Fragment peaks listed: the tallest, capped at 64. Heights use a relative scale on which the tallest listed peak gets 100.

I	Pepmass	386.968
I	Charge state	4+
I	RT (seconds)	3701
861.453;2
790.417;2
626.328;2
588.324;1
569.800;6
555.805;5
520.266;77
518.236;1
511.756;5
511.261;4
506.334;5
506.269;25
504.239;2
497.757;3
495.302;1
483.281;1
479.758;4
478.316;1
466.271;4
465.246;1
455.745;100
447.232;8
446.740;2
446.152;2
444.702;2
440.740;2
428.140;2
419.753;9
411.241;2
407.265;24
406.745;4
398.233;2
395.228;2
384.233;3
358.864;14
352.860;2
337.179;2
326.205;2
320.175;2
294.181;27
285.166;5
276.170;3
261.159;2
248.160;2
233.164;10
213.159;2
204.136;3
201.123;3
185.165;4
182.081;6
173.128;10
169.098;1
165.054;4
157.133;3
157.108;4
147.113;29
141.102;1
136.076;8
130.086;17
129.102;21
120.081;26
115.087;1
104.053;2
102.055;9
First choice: RQPIRGSDEVLFK
Assignment confidence: 0.99
Could also be: none in contention
Calculated mass: 1543.8471 Da
Cleavages seen: 9 of 12
Source protein: Rap guanine nucleotide exchange factor 4 (RAPGEF4, Q8WZA2)
Taxon: Homo sapiens
Order not fixed by the main ion series: R1-Q2, P3-I4, G6-S7
Matched peaks:
102.055,E immonium
120.081,F immonium
129.102,y1-H2O
130.086,y1-NH3
147.113,y1
185.165,internal-VL-CO
204.136,y3^2
213.159,internal-VL
233.164,internal-LF-CO
261.159,internal-LF
276.170,y2-H2O
285.166,b2
294.181,y2
326.205,b5^2
398.233,b7^2
407.265,y3
446.740,b8-H2O^2
447.232,b8-NH3^2
455.745,b8^2
495.302,b4
506.334,y4
511.261,b9-H2O^2
511.756,b9-NH3^2
520.266,b9^2
569.800,b10^2
626.328,internal-PIRGSD

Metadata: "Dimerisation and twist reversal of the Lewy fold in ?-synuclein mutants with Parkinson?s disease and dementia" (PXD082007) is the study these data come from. The specimen is from Homo sapiens. Protein digestion was performed with trypsin. Fragmentation by HCD.